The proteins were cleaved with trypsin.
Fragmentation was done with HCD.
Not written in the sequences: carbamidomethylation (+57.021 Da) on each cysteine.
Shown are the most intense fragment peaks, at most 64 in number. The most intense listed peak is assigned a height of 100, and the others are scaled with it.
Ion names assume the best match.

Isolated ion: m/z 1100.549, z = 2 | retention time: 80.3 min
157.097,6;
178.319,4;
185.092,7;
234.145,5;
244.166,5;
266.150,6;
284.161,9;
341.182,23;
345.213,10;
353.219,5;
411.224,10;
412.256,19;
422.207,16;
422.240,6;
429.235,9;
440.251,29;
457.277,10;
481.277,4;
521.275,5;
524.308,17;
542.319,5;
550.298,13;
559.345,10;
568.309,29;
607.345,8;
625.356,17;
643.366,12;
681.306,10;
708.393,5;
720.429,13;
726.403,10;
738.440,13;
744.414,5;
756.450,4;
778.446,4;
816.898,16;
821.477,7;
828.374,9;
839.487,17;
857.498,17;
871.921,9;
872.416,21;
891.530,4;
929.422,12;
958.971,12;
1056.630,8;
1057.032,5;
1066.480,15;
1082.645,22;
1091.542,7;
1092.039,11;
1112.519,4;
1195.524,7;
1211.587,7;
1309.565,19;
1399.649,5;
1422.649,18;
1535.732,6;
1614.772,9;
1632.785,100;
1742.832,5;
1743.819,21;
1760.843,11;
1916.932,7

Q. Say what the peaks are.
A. {"234.145": "y2 +SK", "422.207": "y4 +GM", "521.275": "y5 +V", "681.306": "y6 +C", "828.374": "y7 +F", "929.422": "y8 +T", "1066.480": "y9 +H", "1195.524": "y10 +E", "1309.565": "y11 +N", "1422.649": "y12 +L", "1535.732": "y13 +I", "1632.785": "y14 +P", "816.898": "y14 2+", "1760.843": "y15 +Q", "1916.932": "y17 +GV", "958.971": "y17 2+", "1057.032": "y19 2+ +PV", "185.092": "b2 +SP", "284.161": "b3 +V", "341.182": "b4 +G", "440.251": "b5 +V", "568.309": "b6 +Q", "778.446": "b8 +PI", "891.530": "b9 +L", "1614.772": "y14-H2O", "1742.832": "y15-H2O", "1743.819": "y15-NH3", "871.921": "y15-H2O 2+", "872.416": "y15-NH3 2+", "266.150": "b3-H2O", "422.240": "b5-H2O", "550.298": "b6-H2O", "157.097": "a2", "412.256": "a5", "1091.542": "precursor-H2O 2+", "1092.039": "precursor-NH3 2+", "353.219": "int(PVGV)", "481.277": "int(PVGVQ)"}

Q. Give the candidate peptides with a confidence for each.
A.
- SPVGVQPILNEHTFCVGMSK - 99%

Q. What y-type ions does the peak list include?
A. y2, y4, y5, y6, y7, y8, y9, y10, y11, y12, y13, y14, y15, y17 and y19.

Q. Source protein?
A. Haptoglobin-related protein (HPR, P00739), residues 268 to 287.